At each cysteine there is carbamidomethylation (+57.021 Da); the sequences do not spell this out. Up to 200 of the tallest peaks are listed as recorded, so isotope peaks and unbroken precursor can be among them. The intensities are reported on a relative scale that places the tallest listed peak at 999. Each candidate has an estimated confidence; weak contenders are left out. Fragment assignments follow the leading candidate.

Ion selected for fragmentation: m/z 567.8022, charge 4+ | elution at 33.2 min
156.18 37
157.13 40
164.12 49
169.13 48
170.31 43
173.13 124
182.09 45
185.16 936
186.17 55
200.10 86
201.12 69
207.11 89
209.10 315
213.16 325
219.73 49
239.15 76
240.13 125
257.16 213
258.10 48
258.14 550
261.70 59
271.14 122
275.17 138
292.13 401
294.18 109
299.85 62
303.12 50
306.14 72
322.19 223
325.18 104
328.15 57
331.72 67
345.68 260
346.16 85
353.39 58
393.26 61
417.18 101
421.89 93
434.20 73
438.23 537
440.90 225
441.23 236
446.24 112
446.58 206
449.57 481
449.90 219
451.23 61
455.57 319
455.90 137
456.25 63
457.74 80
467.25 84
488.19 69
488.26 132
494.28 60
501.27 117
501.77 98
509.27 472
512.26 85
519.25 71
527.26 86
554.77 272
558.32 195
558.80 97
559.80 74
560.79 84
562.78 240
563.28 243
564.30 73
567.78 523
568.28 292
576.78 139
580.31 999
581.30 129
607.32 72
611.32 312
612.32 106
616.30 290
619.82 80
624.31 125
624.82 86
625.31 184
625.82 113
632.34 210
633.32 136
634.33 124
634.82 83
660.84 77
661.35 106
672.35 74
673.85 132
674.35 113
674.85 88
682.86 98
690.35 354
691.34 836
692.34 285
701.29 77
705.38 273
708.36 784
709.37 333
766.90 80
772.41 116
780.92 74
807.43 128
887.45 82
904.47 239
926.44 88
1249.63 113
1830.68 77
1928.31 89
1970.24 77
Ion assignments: a2 at 185.16, a2 isotope at 186.17, internal QA at 200.10, internal AH at 209.10, b2 at 213.16, y2-18 at 257.16, y2-17 at 258.14, internal QAA at 271.14, y2 at 275.17, internal YQ at 292.13, internal PPV at 294.18, internal AAY at 306.14, internal LAH at 322.19, internal PVQ at 325.18, internal AHH at 346.16, internal QAAY at 434.20, y3 at 438.23, b12(3+) at 455.57, b12(3+) isotope at 455.90, internal PVQAA at 467.25, y9(2+) at 501.27, y9(2+) isotope at 501.77, y4 at 509.27, y5-17 at 563.28, y5 at 580.31, b11-17(2+) at 625.82, b12-18(2+) at 673.85, b12-18(2+) isotope at 674.35, b12-18(2+) 2nd isotope at 674.85, b12(2+) at 682.86, y6-17 at 691.34, y6-17 isotope at 692.34, b6 at 705.38, y6 at 708.36, y6 isotope at 709.37, b14(2+) at 780.92, y7 at 807.43, y8-17 at 887.45, y8 at 904.47
Top hit: VLAHHFGKEFTPPVQAAYQK (99%)
Mods: none | Monoisotopic mass: 2267.1851 Da | Mass error: -2.4 ppm | Backbone bonds with an ion: 10 of 19 | Neutral mass: 2267.180 Da | Order not shown by the fragments: V1-L2, A3-F6, G7-T11, Q19-K20

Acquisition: The sample is from Homo sapiens. Sample details: material: urine; method: MStern blot, Q Exactive, 75 min gradient, DDA. Fragmentation was carried out by HCD.